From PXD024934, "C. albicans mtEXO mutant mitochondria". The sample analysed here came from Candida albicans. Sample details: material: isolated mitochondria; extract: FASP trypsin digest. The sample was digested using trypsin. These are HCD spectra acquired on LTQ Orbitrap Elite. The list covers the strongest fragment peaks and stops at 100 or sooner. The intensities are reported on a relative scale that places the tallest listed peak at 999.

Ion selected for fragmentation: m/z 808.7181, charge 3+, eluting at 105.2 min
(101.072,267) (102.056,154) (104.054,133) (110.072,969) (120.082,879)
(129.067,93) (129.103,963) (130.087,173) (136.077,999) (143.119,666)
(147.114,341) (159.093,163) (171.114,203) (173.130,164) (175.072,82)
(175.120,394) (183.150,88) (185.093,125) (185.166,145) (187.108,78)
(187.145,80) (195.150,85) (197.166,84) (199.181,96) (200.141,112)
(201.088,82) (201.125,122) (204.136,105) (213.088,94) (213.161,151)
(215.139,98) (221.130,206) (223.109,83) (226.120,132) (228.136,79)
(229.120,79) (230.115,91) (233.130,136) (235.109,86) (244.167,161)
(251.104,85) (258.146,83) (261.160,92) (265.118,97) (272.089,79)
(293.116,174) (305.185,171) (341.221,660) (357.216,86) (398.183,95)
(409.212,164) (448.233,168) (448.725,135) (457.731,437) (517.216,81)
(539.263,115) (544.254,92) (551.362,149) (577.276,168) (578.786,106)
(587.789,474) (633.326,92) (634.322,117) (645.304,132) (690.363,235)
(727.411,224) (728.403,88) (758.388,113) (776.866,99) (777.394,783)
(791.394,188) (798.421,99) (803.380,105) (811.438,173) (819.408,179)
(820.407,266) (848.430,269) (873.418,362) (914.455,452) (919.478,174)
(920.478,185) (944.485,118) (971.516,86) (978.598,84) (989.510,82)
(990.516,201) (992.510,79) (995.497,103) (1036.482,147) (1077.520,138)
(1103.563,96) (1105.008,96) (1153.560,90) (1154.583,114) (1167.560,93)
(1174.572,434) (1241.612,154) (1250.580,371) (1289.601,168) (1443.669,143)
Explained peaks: y1 +R 175.12, y3 +SW 448.23, y4 +E 577.28, y5 +I 690.36, y6 +S 777.39, y7 +H 914.46, y7++ 457.73, y8 +Y 1077.52, y8++ 539.26, y9 +P 1174.57, y9++ 587.79, y10 +D 1289.60, b3 +KLD 357.22, b5 +C[+57.0215]Q 645.30, b6 +L 758.39, b7 +D 873.42, b8 +Y 1036.48, b10 +VD 1250.58, y7-H2O++ 448.73, y9-H2O++ 578.79, int(PYH) 398.18, Imm-Q 101.07, Imm-E 102.06, Imm-H 110.07, Imm-Y 136.08, Imm-W 159.09
Possible sequences:
* KLDC[+57.0215]QLDYVDPYHSIESWR | secure, 99%
Mods: carbamidomethylation on C4
Intensity explained: 40%
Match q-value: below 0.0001
Protein match: Serine hydrolase (CAALFM_C307700WA, Q5ADX4)
Protein positions: 32-50
Precursor neutral mass: 2423.132 Da
Order not fixed by the main ion series: K1-D3, C4-Q5, S17-W18